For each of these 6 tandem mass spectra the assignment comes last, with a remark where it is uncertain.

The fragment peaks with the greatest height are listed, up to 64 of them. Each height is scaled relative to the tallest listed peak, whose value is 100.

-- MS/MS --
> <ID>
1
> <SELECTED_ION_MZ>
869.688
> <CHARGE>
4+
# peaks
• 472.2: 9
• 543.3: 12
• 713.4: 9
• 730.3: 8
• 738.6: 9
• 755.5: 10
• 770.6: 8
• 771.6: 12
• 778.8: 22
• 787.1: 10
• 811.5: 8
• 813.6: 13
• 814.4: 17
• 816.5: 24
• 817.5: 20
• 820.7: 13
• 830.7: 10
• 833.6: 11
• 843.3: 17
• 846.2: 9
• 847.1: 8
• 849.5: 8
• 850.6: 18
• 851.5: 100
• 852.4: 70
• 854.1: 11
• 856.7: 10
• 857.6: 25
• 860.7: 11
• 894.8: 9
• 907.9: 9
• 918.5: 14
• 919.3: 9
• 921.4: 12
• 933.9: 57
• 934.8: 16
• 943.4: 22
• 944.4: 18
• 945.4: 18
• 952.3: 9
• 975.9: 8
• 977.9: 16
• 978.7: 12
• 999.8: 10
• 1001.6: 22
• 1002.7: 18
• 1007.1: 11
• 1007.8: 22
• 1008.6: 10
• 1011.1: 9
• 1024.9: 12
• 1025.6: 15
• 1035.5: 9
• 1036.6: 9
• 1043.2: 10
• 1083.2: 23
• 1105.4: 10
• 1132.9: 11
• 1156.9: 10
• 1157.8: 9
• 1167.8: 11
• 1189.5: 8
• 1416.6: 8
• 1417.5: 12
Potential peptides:
* NIFAQFAQDPQSQLAQLIAMEHMFAVAAPER at M+3, probability 70%
* N[Deamidated]IFAQFAQDPQSQLAQLIAMEHMFAVAAPER at M+2, probability 15%
Deamidation and a 13C precursor both add about 1 Da.
Ions assigned, taking the likeliest candidate: {"y(4)": 472.2, "y(5)": 543.3, "y(7)": 713.4, "y(13)(2+)": 730.3, "y(14)(2+)": 787.1, "y(17)(2+)": 943.4, "y(18)(2+)": 999.8, "y(22)(3+)": 813.6, "b(9)": 1035.5, "b(15)(2+)": 830.7, "b(18)(2+)": 1007.8, "b(19)(2+)": 1043.2, "y(17)-18(2+)": 933.9, "y(20)(3+) or b(13)(2+)": 738.6, "b(16)(2+) or y(24)(3+)": 894.8}

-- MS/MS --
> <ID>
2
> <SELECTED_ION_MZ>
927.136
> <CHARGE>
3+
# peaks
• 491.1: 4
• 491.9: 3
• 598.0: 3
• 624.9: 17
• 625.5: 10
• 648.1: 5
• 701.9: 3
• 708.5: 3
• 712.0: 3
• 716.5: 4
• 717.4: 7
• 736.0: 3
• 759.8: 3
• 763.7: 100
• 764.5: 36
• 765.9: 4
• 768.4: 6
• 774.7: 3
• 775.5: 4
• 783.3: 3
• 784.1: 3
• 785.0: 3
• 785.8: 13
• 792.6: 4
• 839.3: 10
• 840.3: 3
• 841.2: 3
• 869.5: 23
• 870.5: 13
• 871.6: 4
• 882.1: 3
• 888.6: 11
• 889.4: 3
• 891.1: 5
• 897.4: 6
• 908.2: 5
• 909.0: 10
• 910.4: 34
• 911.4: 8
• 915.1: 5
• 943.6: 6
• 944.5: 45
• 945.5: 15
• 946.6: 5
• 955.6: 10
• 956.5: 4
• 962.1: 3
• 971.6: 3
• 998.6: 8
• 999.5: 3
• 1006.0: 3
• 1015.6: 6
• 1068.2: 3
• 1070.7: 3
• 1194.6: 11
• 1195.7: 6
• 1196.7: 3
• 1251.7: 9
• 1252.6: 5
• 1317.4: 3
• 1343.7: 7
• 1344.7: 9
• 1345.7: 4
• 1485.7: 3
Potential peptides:
* DAAGPVKEEGKDGATTGPVEPGAAAAAAAAK at M+1, probability 90%
Molecular formula: C117H192N34O44 | Bond coverage: 9 of 30
Ions assigned: {"y(11)": 869.5, "y(12)": 998.6, "y(14)": 1194.6, "y(15)": 1251.7, "y(23)(2+)": 1006.0, "y(24)(2+)": 1070.7, "y(30)(3+)": 888.6, "b(8)": 768.4, "b(9)": 897.4, "b(19)(2+)": 891.1, "b(20)(2+)": 955.6, "b(23)(2+)": 1068.2, "y(11) iso1": 870.5, "y(12) iso1": 999.5, "y(14) iso1": 1195.7, "y(15) iso1": 1252.6}

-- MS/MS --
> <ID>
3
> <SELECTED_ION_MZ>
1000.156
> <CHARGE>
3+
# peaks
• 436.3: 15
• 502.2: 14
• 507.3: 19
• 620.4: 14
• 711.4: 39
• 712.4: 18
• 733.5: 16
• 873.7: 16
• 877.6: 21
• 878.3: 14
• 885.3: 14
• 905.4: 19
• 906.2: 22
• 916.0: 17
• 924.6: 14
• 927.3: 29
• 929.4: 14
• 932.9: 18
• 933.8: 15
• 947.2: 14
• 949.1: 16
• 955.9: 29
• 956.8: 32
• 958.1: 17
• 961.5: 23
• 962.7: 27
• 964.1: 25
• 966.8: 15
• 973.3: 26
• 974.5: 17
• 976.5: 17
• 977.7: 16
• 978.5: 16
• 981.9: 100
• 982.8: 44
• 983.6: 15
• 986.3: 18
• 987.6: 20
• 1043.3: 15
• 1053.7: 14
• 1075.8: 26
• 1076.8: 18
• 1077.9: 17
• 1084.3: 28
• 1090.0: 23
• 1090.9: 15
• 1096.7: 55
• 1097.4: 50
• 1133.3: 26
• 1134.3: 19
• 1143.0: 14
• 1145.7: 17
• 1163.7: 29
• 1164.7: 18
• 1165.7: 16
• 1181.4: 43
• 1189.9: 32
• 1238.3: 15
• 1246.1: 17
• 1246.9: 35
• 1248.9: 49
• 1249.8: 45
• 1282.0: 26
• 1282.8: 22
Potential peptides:
* IAAFVPMDGC[Carbamidomethyl]LNFIEENDEVLIAGFGR at M+1, probability 85%
Molecular formula: C134H205N33O41S2 | Bond coverage: 5 of 26
Ions assigned: {"y(4)": 436.3, "y(5)": 507.3, "y(6)": 620.4, "y(7)": 733.5, "y(22)(2+)": 1248.9, "b(5)": 502.2, "b(20)(2+)": 1133.3, "b(21)(2+)": 1189.9, "b(22)(2+)": 1246.1, "y(9) or b(17)(2+)": 961.5}

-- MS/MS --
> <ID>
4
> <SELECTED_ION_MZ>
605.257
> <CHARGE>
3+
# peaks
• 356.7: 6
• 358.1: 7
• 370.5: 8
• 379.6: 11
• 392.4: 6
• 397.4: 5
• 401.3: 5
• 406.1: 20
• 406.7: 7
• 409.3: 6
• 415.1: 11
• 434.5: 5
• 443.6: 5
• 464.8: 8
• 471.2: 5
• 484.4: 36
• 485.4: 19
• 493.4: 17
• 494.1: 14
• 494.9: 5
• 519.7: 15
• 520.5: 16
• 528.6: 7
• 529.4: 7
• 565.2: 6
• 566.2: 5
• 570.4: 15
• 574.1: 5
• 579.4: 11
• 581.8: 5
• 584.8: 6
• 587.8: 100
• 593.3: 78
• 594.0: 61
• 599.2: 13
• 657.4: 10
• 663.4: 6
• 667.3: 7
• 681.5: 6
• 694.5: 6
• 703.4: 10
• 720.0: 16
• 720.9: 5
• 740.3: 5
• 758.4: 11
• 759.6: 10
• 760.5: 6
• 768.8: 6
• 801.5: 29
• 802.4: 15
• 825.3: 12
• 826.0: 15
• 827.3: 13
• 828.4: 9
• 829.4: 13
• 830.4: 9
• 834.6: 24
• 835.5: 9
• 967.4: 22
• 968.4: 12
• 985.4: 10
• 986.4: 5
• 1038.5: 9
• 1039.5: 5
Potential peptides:
* GHYLN[Deamidated]ATAGTC[Carbamidomethyl]EEMMK, probability 95%
Molecular formula: C74H116N20O27S3 | Bond coverage: 11 of 15
Ions assigned: {"y(3)": 409.3, "y(5)": 667.3, "y(6)": 827.3, "y(7)(2+)": 464.8, "y(8)": 985.4, "y(8)(2+)": 493.4, "y(9)(2+)": 528.6, "y(10)(2+)": 579.4, "b(3)": 358.1, "b(4)": 471.2, "b(6)": 657.4, "b(7)": 758.4, "b(7)(2+)": 379.6, "b(8)": 829.4, "b(8)(2+)": 415.1, "b(9)(2+)": 443.6, "b(13)(2+)": 703.4, "b(14)(2+)": 768.8, "b(15)(2+)": 834.6, "y(8)-18(2+)": 484.4, "y(10)-18(2+)": 570.4, "b(7)-18": 740.3, "b(15)-18(2+)": 825.3, "b(8) iso1": 830.4, "y(8) iso1": 986.4}

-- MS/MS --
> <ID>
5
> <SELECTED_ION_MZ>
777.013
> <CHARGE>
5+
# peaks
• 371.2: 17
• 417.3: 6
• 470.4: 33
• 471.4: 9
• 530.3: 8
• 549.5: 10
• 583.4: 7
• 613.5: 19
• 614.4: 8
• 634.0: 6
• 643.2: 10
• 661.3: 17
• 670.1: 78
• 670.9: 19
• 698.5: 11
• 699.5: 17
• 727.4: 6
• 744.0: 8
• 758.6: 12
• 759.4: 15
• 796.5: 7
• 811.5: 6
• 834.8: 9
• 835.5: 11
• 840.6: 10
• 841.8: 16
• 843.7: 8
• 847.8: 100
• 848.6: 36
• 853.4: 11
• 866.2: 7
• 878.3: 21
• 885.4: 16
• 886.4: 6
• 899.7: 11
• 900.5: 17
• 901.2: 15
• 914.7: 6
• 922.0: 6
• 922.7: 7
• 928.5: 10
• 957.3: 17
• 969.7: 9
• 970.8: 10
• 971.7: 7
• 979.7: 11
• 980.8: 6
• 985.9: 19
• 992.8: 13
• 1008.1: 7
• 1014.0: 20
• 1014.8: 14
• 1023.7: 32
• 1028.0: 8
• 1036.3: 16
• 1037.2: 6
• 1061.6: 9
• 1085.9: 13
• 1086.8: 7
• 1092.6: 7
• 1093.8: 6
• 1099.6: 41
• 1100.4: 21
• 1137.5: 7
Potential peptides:
* RVIEQTLQEQLPDDFQTAEYLLEHGLLDLVVPR at M+3, probability 85%
Molecular formula: C174H277N45O55 | Bond coverage: 11 of 32
Ions assigned: {"y(3)": 371.2, "y(4)": 470.4, "y(5)": 583.4, "y(6)": 698.5, "y(7)": 811.5, "y(17)(2+)": 969.7, "y(22)(3+)": 847.8, "y(23)(3+)": 885.4, "b(6)": 727.4, "b(7)": 840.6, "b(9)(2+)": 549.5, "b(11)(2+)": 670.1, "b(28)(3+)": 1099.6, "y(4) iso1": 471.4}

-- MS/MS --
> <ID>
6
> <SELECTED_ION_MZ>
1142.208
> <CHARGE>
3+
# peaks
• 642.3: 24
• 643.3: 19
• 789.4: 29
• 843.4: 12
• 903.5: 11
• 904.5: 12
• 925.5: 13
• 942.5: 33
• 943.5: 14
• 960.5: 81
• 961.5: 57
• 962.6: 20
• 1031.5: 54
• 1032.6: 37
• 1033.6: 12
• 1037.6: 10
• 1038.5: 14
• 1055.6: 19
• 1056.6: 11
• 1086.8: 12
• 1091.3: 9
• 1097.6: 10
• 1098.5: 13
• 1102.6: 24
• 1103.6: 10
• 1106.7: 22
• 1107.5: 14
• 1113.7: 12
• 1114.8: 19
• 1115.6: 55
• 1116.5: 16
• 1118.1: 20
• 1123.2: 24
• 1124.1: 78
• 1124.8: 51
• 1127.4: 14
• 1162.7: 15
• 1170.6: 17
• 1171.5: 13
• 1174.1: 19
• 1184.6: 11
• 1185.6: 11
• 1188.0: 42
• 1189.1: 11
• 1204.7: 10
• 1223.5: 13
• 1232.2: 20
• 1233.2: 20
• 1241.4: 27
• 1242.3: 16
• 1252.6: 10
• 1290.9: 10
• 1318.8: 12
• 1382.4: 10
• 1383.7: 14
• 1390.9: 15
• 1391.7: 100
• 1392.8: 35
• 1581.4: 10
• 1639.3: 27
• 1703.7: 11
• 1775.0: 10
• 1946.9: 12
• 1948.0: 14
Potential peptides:
* AEATDVANAVLDGTDC[Carbamidomethyl]VMLSGETAAGNFPVEAVK at M+2, probability 45%
* AEATDVANAVLDGTDC[Carbamidomethyl]VMLSGETAAGN[Deamidated]FPVEAVK at M+1, probability 35%
* AEATDVAN[Deamidated]AVLDGTDC[Carbamidomethyl]VMLSGETAAGNFPVEAVK at M+1, probability 5%
Deamidation and a 13C precursor both add about 1 Da.
Ions assigned, taking the likeliest candidate: {"y(6)": 642.3, "y(7)": 789.4, "y(8)": 903.5, "y(9)": 960.5, "y(10)": 1031.5, "y(11)": 1102.6, "y(21)(2+)": 1098.5, "y(22)(2+)": 1127.4, "y(23)(2+)": 1184.6, "y(24)(2+)": 1241.4, "y(25)(2+)": 1290.9, "y(27)(2+)": 1383.7, "b(9)": 843.4, "b(10)": 942.5, "b(11)": 1055.6, "b(12)": 1170.6, "b(19)": 1946.9, "y(12)-18": 1185.6, "y(22)-18(2+)": 1118.1, "b(11)-17": 1038.5, "b(24)-18(2+)": 1188.0, "b(25)(2+) or y(24)-18(2+)": 1232.2, "y(9) iso1": 961.5, "y(10) iso1": 1032.6, "b(11) iso1": 1056.6, "y(11) iso1": 1103.6, "b(12) iso1": 1171.5, "b(19) iso1": 1948.0}

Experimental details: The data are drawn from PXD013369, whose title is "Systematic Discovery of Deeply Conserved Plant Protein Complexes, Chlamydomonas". The biological source of the sample is Chlamydomonas reinhardtii. Co-fractionation mass spectrometry (CF-MS) of Chlamydomonas reinhardtii native protein extracts, used to find conserved plant protein complexes. Whole-organism extract of strain UTEX 90 was separated by size exclusion and by ion exchange chromatography. An attempted nuclear extract of the cell-wall-less strain UTEX 2337 was separated by size exclusion. Each fraction was analysed by LC-MS/MS. The sample was digested using trypsin. MS2 resolution: low (0.5 m/z tolerance).